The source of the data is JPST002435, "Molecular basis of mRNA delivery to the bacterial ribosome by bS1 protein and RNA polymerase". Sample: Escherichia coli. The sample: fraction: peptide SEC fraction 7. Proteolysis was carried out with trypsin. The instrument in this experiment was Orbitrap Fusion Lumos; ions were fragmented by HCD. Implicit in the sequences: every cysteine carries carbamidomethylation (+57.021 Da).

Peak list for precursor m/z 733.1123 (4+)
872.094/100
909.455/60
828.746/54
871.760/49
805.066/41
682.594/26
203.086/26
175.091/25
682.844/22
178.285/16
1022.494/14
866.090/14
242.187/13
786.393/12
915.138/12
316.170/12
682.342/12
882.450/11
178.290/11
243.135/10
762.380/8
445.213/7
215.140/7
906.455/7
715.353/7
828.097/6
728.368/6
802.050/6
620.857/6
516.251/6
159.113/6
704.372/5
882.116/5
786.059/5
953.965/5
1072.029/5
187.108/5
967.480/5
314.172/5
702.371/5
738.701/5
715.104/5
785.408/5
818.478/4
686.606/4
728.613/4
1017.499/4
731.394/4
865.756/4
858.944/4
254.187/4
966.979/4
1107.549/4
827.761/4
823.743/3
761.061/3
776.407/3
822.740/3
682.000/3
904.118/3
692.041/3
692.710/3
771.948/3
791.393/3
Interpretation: AMIEAGAAAVHFEDQLASVKKCGHM(ox)GGK
Confidence in the match: fairly high
Modified residues: oxidation on M25
Molecular formula: C124H201N37O39S3
Error: +5.3 ppm
Explained intensity: 34%
Cleavages seen: 6 of 27
Organism: Escherichia coli
Fragment ions: y25^3+ (872.09) | y26^4+ (682.59) | b2 (203.09) | b3 (316.17) | b4 (445.21) | b5 (516.25) | b8 (715.35) | b9 (786.39) | y2-17 (187.11) | a2 (175.09) | precursor-18^4+ (728.61) | IEA internal (314.17) | y26^4+ iso1 (682.84)